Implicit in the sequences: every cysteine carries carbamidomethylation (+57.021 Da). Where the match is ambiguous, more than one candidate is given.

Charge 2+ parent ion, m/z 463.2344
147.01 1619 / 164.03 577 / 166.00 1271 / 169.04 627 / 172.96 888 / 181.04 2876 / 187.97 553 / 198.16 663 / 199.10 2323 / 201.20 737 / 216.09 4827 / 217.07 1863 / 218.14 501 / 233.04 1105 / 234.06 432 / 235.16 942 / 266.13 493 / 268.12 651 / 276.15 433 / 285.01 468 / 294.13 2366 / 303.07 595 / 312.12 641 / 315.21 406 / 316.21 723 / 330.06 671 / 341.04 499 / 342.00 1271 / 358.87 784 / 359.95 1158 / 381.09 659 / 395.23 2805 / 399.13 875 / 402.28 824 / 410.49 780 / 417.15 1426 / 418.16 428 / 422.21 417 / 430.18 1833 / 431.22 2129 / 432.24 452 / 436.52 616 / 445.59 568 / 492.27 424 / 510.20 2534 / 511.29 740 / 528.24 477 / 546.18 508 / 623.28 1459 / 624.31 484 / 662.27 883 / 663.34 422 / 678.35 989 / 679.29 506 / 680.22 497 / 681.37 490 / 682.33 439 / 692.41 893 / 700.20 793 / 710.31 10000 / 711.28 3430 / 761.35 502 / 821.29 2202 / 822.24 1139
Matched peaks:
147.01 y1
187.97 a2
199.10 b2-NH3
216.09 b2
276.15 y2-H2O
285.01 b3-H2O
294.13 y2
303.07 b3
312.12 y5++
395.23 y3
399.13 b4-NH3
492.27 y4-H2O
510.20 y4
511.29 y4 isotope
623.28 y5
624.31 y5 isotope
710.31 y6
711.28 y6 isotope
761.35 b7-H2O
Ranking:
1. SQSIDTFK: 0.99
PTMs: none; Share of listed intensity explained: 48%; Bond coverage: 6 of 7; Residues whose order the peaks leave open: S1-Q2

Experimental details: The sample was obtained from Filifactor alocis. The study compares the whole proteomes of a Filifactor alocis reference strain and nine clinical oral isolates by label-free quantification, in triplicate cultures per strain. Strains carrying the RTX toxin gene ftxA are compared with strains lacking it. Sample details: material: cells; medium: fastidious anaerobe agar; time: 3 days; extract: tryptic digest (PreOmics iST). Proteolysis: trypsin. Data were collected with HCD fragmentation on Orbitrap Fusion. Expect fragment mass errors of up to 0.5 m/z.